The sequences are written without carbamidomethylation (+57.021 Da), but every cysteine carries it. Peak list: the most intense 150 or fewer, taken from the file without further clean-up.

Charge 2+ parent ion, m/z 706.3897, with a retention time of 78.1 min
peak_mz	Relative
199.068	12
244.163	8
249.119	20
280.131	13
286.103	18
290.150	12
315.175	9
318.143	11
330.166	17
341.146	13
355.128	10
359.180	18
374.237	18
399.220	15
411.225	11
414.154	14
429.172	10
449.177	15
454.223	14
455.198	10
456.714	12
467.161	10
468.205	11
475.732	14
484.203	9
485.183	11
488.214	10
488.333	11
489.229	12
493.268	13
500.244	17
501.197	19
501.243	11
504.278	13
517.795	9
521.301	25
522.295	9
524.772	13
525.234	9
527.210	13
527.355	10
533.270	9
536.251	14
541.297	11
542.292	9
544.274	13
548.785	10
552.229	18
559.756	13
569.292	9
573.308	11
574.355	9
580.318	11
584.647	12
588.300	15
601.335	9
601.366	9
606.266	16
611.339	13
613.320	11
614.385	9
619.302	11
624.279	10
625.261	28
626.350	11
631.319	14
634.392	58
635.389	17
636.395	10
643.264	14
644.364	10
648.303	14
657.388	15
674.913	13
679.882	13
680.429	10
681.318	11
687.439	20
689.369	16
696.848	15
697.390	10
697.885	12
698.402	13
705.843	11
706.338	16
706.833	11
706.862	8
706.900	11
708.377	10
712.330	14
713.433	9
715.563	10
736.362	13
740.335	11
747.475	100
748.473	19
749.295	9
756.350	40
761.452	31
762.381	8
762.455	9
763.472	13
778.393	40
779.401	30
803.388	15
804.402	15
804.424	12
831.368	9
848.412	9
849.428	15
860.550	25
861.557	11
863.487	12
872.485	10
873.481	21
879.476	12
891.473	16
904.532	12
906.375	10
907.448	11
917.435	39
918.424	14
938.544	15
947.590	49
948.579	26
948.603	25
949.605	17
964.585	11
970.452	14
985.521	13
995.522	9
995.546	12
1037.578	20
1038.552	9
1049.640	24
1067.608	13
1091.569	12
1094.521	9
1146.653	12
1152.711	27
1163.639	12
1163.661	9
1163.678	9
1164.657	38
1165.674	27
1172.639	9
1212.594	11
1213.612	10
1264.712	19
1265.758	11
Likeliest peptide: FTDTSIILFLNK
Posterior probability: 0.99
Mods: none; Error: -7.8 ppm; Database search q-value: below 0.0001; Stretches of unproven order: D3-T4, L10-K12
What each peak is:
249.12 → b2
374.24 → y3
504.28 → y4-NH3
521.30 → y4
552.23 → b5
634.39 → y5
697.39 → precursor-H2O++
697.89 → precursor-NH3++
747.48 → y6
748.47 → y6 isotope
778.39 → b7
779.40 → b7 isotope
860.55 → y7
861.56 → y7 isotope
863.49 → a8
873.48 → b8-H2O
891.47 → b8
947.59 → y8
1038.55 → b9
1146.65 → y10-NH3
1163.66 → y10
1264.71 → y11

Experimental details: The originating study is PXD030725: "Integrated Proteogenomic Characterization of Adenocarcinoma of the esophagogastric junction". The sample analysed here came from Homo sapiens. Sample details: material: esophagogastric junction tissue. Cleaved with trypsin. Mass spectrometer used: autoflex.